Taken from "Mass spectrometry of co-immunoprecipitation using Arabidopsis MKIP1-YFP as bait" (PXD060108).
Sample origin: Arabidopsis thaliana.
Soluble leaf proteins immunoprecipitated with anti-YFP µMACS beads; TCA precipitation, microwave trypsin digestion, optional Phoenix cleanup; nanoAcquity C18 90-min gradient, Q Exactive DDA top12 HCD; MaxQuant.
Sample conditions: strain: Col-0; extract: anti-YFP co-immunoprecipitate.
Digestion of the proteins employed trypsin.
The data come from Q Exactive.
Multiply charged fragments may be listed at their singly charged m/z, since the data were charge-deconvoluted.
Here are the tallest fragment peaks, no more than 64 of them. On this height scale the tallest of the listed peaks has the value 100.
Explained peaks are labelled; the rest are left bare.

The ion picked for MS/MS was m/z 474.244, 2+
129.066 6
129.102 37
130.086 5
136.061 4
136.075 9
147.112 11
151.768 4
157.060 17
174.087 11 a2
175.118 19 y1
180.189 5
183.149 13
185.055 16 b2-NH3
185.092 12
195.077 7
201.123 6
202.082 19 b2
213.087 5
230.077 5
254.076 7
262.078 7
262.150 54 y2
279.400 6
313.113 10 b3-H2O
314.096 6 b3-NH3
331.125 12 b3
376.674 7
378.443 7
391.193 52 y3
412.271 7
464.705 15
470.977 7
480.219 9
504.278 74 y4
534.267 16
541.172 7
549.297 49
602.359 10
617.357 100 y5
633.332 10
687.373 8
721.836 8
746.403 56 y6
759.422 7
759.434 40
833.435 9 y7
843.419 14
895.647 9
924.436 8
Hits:
* NSELLESR 99%
PTMs: none | Formula: C38H66N12O16 | Calculated mass: 946.4720 Da | Backbone bonds with an ion: 7 of 7 | Residues the ladder does not order: none